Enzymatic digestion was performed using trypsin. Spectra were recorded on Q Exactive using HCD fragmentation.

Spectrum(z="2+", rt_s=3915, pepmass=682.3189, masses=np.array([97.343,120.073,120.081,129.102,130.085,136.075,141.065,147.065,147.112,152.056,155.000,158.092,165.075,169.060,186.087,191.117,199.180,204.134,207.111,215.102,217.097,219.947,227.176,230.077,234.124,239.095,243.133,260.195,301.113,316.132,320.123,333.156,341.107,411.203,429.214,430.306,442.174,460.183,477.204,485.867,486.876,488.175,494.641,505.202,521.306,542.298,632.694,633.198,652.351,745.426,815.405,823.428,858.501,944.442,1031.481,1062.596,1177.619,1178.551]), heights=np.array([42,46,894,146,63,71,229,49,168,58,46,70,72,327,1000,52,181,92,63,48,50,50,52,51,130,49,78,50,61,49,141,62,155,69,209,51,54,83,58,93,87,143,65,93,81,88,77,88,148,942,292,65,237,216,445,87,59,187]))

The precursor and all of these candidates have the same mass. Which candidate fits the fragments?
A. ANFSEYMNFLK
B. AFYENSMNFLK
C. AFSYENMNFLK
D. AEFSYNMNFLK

Candidate A.

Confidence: 99%
Fragment matches:
y1	147.112
y2	260.195
y4	521.306
y5	652.351
y6	815.405
y7	944.442
y8	1031.481
y9	1178.551
b2	186.087
b3	333.156
y1-H2O	129.102
y1-NH3	130.085
b2-NH3	169.060
b3-NH3	316.132
a2	158.092
Imm-F	120.081
Imm-Y	136.075